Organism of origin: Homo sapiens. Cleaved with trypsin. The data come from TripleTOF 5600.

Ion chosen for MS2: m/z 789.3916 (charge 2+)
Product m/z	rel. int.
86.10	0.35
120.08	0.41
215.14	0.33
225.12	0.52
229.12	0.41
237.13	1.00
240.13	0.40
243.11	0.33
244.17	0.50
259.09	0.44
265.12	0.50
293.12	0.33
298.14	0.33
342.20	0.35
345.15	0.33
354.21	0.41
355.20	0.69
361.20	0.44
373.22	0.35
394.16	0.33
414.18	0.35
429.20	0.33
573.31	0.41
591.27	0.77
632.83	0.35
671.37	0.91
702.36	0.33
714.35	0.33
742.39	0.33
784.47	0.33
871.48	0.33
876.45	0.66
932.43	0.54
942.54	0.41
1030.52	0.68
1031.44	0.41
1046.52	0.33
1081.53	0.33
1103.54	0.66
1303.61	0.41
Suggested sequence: TYEEIASLVAEQPK [probable]
Mods: none | Elemental formula: C70H112N16O25 | Precursor error: -18.9 ppm | Matched intensity: 20% | Backbone bonds with an ion: 6 of 13 | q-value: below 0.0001 | Neutral mass: 1576.769 Da | Order taken from the database: T1-Y2, E4-I5, A6-S7, V9-Q12, P13-K14
Identified fragments:
244.17	y2 +PK
671.37	y6
784.47	y7 +L
942.54	y9 +AS
265.12	b2 +TY
394.16	b3 +E
355.20	y3-NH3